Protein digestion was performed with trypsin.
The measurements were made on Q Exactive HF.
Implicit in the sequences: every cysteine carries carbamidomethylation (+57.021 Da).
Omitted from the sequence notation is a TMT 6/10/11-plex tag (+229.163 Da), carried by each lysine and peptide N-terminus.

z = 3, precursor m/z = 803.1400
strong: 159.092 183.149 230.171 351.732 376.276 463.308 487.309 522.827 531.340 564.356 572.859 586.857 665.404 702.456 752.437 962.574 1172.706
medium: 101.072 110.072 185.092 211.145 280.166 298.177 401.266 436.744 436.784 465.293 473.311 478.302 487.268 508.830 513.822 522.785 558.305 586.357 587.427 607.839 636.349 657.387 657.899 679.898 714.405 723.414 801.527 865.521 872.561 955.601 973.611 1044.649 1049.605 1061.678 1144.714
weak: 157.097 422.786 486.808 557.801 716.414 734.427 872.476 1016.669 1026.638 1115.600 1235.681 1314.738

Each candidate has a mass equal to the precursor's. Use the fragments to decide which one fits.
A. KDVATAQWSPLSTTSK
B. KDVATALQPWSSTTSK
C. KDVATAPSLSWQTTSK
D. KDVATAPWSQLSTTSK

Candidate A, KDVATAQWSPLSTTSK. Series b and y, matched ions: 24 for A, 16 for B, 15 for C and 17 for D.

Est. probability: 0.90
Explained peaks: imm(Q) at 101.072; internal SP-CO at 157.097; imm(W) at 159.092; internal PL-CO at 183.149; internal SP at 185.092; internal PL at 211.145; intact tag at 230.171; internal SPL-H2O at 280.166; internal SPL at 298.177; b2²⁺ at 351.732; y1 at 376.276; b3²⁺ at 401.266; b4²⁺ at 436.784; y2 at 463.308; b5-H2O²⁺ at 478.302; b5²⁺ at 487.309; b6-H2O²⁺ at 513.822; b6²⁺ at 522.827; y3 at 564.356; b7²⁺ at 586.857; b1 at 587.427; y4 at 665.404; b8²⁺ at 679.898; b2 at 702.456; b9-H2O²⁺ at 714.405; b9²⁺ at 723.414; y5-H2O at 734.427; y5 at 752.437; b3 at 801.527; y6 at 865.521; b4 at 872.561; b5-H2O at 955.601; y7 at 962.574; b5 at 973.611; b6-H2O at 1026.638; b6 at 1044.649; y8 at 1049.605; a7 at 1144.714; b7 at 1172.706; y9 at 1235.681